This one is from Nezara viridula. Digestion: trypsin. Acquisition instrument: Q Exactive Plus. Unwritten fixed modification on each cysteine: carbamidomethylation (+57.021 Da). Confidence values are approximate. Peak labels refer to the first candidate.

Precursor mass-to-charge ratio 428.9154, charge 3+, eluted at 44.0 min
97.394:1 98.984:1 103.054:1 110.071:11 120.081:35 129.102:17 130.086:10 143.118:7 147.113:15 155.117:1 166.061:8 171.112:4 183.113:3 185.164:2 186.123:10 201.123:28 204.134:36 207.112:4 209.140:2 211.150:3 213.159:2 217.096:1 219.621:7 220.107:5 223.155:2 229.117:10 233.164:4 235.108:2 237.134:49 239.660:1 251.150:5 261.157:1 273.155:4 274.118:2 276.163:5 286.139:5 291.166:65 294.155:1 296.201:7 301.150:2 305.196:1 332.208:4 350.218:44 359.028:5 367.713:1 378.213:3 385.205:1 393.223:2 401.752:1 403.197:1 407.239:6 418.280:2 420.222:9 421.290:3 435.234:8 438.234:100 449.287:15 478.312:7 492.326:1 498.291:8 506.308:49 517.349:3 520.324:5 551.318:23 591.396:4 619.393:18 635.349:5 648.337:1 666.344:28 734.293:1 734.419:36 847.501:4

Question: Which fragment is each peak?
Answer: {"147.113": "y1 +K", "204.134": "y2 +G", "291.166": "y3 +S", "438.234": "y4 +F", "219.621": "y4^2", "551.318": "y5 +I", "276.163": "y5^2", "666.344": "y6 +D", "237.134": "b2 +VH", "350.218": "b3 +L", "449.287": "b4 +V", "506.308": "b5 +G", "619.393": "b6 +L", "734.419": "b7 +D", "367.713": "b7^2", "847.501": "b8 +I", "129.102": "y1-H2O", "130.086": "y1-NH3", "186.123": "y2-H2O", "273.155": "y3-H2O", "420.222": "y4-H2O", "648.337": "y6-H2O", "332.208": "b3-H2O", "209.140": "a2", "421.290": "a4", "478.312": "a5", "591.396": "a6", "143.118": "int(GL-CO)", "171.112": "int(GL)", "185.164": "int(LV-CO)", "201.123": "int(LD-CO)", "207.112": "int(FS-CO)", "213.159": "int(LV)", "217.096": "int(FS-H2O)", "223.155": "int(HL-CO)", "229.117": "int(LD)", "233.164": "int(IF-CO)", "235.108": "int(FS)", "251.150": "int(HL)", "261.157": "int(IF)", "286.139": "int(GLD)", "385.205": "int(VGLD)", "407.239": "int(HLVG)", "110.071": "Imm-H", "120.081": "Imm-F"}

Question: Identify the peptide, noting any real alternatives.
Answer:
- VHLVGLDIFSGK (near certain)

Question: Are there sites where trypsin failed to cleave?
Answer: No, none.